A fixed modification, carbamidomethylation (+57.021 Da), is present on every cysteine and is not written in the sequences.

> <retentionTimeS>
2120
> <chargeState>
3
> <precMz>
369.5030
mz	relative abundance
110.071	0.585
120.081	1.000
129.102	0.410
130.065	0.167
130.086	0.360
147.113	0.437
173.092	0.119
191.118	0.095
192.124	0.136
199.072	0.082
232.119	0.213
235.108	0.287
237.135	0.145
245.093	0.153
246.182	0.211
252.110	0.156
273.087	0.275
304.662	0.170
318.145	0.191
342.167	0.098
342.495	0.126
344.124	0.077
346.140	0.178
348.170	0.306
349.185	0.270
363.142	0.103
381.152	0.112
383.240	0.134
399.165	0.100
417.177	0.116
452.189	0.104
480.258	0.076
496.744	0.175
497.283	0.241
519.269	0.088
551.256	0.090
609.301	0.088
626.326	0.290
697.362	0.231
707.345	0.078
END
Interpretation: M[Oxidation]DFAENHVK
Probability correct: 0.99
Modified residues: oxidation on M1 | Theoretical neutral mass: 1105.4862 Da | Error: +0.8 ppm | Organism: Dehalobacter restrictus
Ion assignments:
m/z 147.113: y1
m/z 246.182: y2
m/z 383.240: y3
m/z 192.124: y3++
m/z 497.283: y4
m/z 626.326: y5
m/z 697.362: y6
m/z 349.185: y6++
m/z 129.102: y1-H2O
m/z 130.086: y1-NH3
m/z 480.258: y4-NH3
m/z 609.301: y5-NH3
m/z 304.662: y5-H2O++
m/z 199.072: b2-CH4SO
m/z 346.140: b3-CH4SO
m/z 417.177: b4-CH4SO
m/z 348.170: p-CH4SO+++
m/z 237.135: internal HV
m/z 252.110: internal NH
m/z 363.142: internal ENH-H2O
m/z 381.152: internal ENH
m/z 452.189: internal AENH
m/z 110.071: imm H
m/z 120.081: imm F

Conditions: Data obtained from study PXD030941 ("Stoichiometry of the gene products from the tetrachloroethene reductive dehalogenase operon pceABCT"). Taxon: Dehalobacter restrictus. Protease for the digest: trypsin. Instrument: Orbitrap Exploris 480 (fragmentation by HCD).